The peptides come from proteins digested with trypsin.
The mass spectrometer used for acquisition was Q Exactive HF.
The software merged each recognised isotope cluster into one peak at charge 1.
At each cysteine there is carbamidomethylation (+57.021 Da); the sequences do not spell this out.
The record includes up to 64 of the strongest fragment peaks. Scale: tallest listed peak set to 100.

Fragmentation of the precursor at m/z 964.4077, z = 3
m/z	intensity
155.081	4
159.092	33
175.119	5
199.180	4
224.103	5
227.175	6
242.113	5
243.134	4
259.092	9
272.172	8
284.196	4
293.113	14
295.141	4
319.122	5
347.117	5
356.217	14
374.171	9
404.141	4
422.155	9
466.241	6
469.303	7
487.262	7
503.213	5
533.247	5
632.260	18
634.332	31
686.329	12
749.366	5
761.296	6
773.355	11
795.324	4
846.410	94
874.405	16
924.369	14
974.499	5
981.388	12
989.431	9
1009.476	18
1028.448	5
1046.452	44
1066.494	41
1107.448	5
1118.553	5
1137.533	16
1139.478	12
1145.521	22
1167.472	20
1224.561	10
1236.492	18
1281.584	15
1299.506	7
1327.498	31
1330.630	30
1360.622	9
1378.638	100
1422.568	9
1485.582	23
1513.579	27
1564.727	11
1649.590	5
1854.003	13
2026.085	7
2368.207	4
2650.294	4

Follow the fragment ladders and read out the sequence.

Precursor m/z 964.4077 at 3+ works out to 2890.201 Da neutral mass.

The y ladder begins at 19.018 (water plus a proton) and is read from the C-terminus:
y1 175.119: +156.101 = R
y2 272.172: +97.053 = P
y4 487.262: +215.090 = possibly N + T, or Q + S
y5 634.332: +147.070 = F
y7 846.410: +212.078 = possibly D + P
y8 1009.476: +163.066 = Y
y9 1066.494: +57.018 = G
y10 1137.533: +71.039 = A
y11 1224.561: +87.028 = S
y12 1281.584: +57.023 = G
y13 1378.638: +97.054 = P
y14 1564.727: +186.089 = W
Whole peptide (MH+) minus the last y ion: 1326.48 = an open gap

Start at 1.007 (a proton) and follow the b series from the N-terminus:
b? 632.260: +631.253 = an open gap
b? 795.324: +163.064 = Y
b? 924.369: +129.045 = E
b? 981.388: +57.019 = G
b? 1167.472: +186.084 = W
b? 1327.498: +160.026 = C(+57.02)
b? 1513.579: +186.081 = W

What the steps support is [631.253 Da]YEGWCWPGSAGY[212.078 Da]F[215.090 Da]PR; they leave the rest open.

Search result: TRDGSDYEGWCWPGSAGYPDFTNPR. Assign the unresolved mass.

- TRDGSD: calculated 631.256, observed 631.253
- PD: calculated 212.080, observed 212.078
- TN: calculated 215.091, observed 215.090
Its calculated mass is 2890.204 Da, and the precursor gives 2890.201.

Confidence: very high
Fragment assignments: 175.12 y1 | 272.17 y2 | 487.26 y4 | 634.33 y5 | 846.41 y7 | 1009.48 y8 | 1066.49 y9 | 1137.53 y10 | 1224.56 y11 | 1281.58 y12 | 1378.64 y13 | 1564.73 y14 | 632.26 b6 | 795.32 b7 | 924.37 b8 | 981.39 b9 | 1167.47 b10 | 1327.50 b11 | 1513.58 b12 | 1360.62 y13-H2O | 1139.48 a10 | 1299.51 a11 | 1485.58 a12 | 155.08 int(PG) | 224.10 int(PGS-H2O) | 242.11 int(PGS) | 293.11 int(YE) | 319.12 int(WC-CO) | 347.12 int(WC) | 404.14 int(GWC) | 159.09 imm(W)